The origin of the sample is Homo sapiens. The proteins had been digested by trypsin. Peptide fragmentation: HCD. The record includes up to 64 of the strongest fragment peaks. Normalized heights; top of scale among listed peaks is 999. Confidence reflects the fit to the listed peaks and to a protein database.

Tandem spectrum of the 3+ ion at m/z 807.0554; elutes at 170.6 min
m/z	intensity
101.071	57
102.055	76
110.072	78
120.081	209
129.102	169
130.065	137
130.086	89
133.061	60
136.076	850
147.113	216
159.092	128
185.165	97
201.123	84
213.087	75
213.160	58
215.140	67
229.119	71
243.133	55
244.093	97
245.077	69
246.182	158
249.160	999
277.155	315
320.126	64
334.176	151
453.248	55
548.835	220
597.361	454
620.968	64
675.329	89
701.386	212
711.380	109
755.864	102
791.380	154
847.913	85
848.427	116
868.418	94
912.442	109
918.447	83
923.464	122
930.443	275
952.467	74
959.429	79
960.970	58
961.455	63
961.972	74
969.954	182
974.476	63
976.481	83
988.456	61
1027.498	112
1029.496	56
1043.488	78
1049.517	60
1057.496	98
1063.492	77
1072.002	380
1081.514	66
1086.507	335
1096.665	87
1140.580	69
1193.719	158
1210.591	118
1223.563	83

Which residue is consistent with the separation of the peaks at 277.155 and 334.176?
Gap 57.021: glycine (G), residue mass 57.021.

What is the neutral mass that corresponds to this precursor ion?
It is 2418.144 Da, since (m/z − 1.00728) × 3 gives that value.

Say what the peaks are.
147.113	y1
246.182	y2
675.329	y6
1086.507	y10
1223.563	y11
755.864	y14(2+)
791.380	y15(2+)
847.913	y16(2+)
912.442	y17(2+)
969.954	y18(2+)
1043.488	y19(2+)
1072.002	y20(2+)
277.155	b2
334.176	b3
129.102	y1-H2O
130.086	y1-NH3
1063.492	y20-NH3(2+)
249.160	a2
201.123	int(SL)
215.140	int(EL-CO)
243.133	int(EL)
244.093	int(QD)
245.077	int(DE)
320.126	int(GFD)
101.071	immonium Q
102.055	immonium E
110.072	immonium H
120.081	immonium F
136.076	immonium Y

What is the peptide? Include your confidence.
YLGFDELASSLHPAQDAENDVK
Match probability: 0.99

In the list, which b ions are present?
b2 and b3.

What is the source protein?
Probable ATP-dependent RNA helicase DDX60 (DDX60, Q8IY21), residues 701 to 722.

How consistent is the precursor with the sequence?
+4.3 ppm, based on a calculated m/z of 807.0519.

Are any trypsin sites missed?
Missed sites: 0.